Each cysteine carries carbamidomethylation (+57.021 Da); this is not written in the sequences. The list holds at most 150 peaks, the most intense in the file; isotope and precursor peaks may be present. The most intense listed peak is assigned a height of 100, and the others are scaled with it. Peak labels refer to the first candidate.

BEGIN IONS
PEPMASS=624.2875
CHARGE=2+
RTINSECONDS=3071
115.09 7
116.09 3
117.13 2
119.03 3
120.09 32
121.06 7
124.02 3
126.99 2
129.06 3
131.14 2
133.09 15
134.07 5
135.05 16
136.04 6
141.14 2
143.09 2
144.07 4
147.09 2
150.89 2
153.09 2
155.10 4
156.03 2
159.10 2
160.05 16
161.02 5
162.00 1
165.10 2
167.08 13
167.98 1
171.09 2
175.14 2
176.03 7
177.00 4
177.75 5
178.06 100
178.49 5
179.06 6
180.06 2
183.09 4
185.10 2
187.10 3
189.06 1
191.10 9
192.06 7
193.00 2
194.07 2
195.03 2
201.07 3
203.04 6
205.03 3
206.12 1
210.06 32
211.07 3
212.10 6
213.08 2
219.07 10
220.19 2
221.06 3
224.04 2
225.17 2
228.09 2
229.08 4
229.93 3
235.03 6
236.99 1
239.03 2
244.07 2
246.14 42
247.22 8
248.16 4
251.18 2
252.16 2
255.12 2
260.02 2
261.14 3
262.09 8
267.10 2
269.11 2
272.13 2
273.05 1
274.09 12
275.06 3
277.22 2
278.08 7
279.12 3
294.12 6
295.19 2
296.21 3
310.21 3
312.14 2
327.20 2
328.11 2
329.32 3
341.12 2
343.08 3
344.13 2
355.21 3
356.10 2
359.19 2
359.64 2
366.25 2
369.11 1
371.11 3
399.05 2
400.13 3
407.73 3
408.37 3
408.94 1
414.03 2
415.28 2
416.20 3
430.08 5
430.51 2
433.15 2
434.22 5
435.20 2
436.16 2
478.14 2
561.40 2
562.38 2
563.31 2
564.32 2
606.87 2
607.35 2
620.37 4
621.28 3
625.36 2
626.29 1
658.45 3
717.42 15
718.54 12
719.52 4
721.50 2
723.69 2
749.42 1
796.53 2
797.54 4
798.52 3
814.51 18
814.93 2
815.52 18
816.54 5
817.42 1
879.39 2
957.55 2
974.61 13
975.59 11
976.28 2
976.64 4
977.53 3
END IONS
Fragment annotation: 175.14 (y1); 329.32 (y3); 620.37 (y6); 717.42 (y7); 814.51 (y8); 974.61 (y9); 274.09 (b2); 434.22 (b3); 133.09 (a1); 246.14 (a2); 120.09 (F immonium)
Assignment: CLCPPGFSGPR
ID confidence: 0.99
Chemical formula: C53H82N16O15S2
Error: +1.4 ppm
Matched intensity: 21%
Bonds covered: 6 of 10
Neutral mass: 1246.560 Da
Order taken from the database: C1-L2, G6-S8, G9-P10

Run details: Digestion was done with trypsin. How were the ions fragmented? By HCD. Fragment tolerance: 0.5 m/z.